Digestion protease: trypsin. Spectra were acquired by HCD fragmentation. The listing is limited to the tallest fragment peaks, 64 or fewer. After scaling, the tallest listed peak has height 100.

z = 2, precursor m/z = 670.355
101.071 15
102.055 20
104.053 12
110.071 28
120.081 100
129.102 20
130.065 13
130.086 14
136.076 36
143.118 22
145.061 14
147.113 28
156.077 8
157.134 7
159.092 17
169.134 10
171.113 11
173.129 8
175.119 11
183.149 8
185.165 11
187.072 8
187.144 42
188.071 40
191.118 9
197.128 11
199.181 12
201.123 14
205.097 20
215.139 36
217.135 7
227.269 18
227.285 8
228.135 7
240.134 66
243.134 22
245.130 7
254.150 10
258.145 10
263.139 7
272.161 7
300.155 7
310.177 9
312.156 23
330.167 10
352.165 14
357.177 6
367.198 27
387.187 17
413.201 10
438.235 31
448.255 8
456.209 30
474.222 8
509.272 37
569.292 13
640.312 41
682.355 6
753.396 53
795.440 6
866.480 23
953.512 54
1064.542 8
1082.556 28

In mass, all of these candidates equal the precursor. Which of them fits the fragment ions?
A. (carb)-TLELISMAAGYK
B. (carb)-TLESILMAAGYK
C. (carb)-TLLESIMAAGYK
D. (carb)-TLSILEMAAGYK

Choice B, (carb)-TLESILMAAGYK. Matches among the b and y ions: 11 for A, 14 for B, 10 for C and 9 for D.

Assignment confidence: highly likely
Peak identities:
b2-H2O	240.134
y9	953.512
y7	753.396
y6	640.312
y5	509.272
internal LE-CO	215.139
immonium Y	136.076
y4	438.235
b4-H2O	456.209
y1	147.113
y10	1082.556
y3	367.198
y8	866.480
internal LES-H2O	312.156
internal LE	243.134
y1-H2O	129.102
immonium E	102.055
b3	387.187
y1-NH3	130.086
internal SI	201.123
b1	145.061
b5-H2O	569.292
immonium M	104.053
b2	258.145
internal LES	330.167
y2	310.177
b4	474.222
internal SI-CO	173.129
y10-H2O	1064.542
internal LM	245.130
internal LM-CO	217.135